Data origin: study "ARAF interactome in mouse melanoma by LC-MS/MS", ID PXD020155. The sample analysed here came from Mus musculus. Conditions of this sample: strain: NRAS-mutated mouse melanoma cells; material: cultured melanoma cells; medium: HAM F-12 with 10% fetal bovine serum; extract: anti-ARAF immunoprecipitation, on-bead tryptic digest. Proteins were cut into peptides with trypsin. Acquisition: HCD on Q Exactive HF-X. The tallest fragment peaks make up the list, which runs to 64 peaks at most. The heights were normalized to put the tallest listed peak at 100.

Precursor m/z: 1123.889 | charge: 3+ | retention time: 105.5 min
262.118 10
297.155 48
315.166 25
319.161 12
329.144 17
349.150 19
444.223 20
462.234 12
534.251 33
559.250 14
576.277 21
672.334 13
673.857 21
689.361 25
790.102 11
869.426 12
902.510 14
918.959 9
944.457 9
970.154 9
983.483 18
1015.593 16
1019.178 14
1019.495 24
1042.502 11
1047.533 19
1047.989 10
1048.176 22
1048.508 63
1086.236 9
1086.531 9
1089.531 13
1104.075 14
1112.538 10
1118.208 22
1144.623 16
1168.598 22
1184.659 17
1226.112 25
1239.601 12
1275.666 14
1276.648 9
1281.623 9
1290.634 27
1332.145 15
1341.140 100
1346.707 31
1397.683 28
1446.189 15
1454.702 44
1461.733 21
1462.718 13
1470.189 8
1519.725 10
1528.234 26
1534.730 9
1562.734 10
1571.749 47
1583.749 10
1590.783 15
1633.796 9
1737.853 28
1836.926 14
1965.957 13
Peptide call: NLSFNITEDELKEVFEDAMEIRLVSQDGK
Probability correct: 99%
Matched intensity: 83%
Protein match: Nucleolin (Ncl, P09405)
Position in protein: 401-429
Organism: Mus musculus
Precursor neutral mass: 3368.645 Da
Residues the ladder does not order: N1-L2, R22-V24, S25-Q26, G28-K29
Assignments:
262.12 → int(FN)
297.16 → b3-H2O+
315.17 → b3+
319.16 → y3+
349.15 → int(SFN)
444.22 → b4-H2O+
462.23 → b4+
534.25 → y5+
559.25 → b5-NH3+
576.28 → b5+
672.33 → b6-NH3+
673.86 → y12++
689.36 → b6+
869.43 → y15++
902.51 → y8+
918.96 → y16++
983.48 → y17++
1015.59 → y9+
1047.53 → y18++
1047.99 → b18++
1048.18 → y27+++
1048.51 → y27+++ isotope
1104.08 → y19++
1118.21 → precursor-NH3+++
1144.62 → y10+
1168.60 → y20++
1226.11 → y21++
1275.67 → y11+
1281.62 → y22-H2O++
1290.63 → y22++
1332.15 → y23-H2O++
1341.14 → y23++
1346.71 → y12+
1397.68 → y24++
1446.19 → y25-NH3++
1454.70 → y25++
1461.73 → y13+
1519.73 → y26-NH3++
1528.23 → y26++
1562.73 → y27-H2O++
1571.75 → y27++
1583.75 → b27++
1590.78 → y14+
1737.85 → y15+
1836.93 → y16+
1965.96 → y17+